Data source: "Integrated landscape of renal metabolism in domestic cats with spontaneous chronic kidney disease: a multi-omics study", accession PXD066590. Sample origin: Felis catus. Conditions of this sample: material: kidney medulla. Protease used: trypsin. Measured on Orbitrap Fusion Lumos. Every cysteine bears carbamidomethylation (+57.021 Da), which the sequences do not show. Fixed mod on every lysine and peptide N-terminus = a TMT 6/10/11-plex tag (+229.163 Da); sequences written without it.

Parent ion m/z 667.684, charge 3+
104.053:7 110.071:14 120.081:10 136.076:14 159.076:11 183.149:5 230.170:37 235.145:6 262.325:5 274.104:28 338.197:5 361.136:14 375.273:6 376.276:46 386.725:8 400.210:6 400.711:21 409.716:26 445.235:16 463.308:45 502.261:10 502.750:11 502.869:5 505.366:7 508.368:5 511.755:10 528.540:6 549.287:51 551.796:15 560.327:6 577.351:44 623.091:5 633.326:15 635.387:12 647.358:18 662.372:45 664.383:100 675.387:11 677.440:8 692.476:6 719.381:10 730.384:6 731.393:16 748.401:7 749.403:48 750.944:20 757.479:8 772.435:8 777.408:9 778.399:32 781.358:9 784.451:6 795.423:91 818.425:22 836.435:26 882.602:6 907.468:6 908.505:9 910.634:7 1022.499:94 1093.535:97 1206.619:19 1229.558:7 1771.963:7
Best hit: FGDLSSADAIMSNSK (99%)
Mods: only the fixed ones; Formula: C80[13C]8H143N19[15N]2O29S; Matched intensity: 72%; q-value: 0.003; Precursor neutral mass: 2000.030 Da; Order not fixed by the main ion series: F1-D3
Peak annotations: 104.053 is imm. M, 120.081 is imm. F, 159.076 is internal-SA, 230.170 is whole tag, 274.104 is internal-SAD, 361.136 is internal-SSAD, 376.276 is y1, 463.308 is y2, 549.287 is b3, 560.327 is y3-17, 577.351 is y3, 647.358 is y4-17, 662.372 is b4, 664.383 is y4, 731.393 is b5-18, 749.403 is b5, 777.408 is y5-18, 778.399 is y5-17, 795.423 is y5, 818.425 is b6-18, 836.435 is b6, 907.468 is b7, 908.505 is y6, 1022.499 is b8, 1093.535 is b9, 1206.619 is b10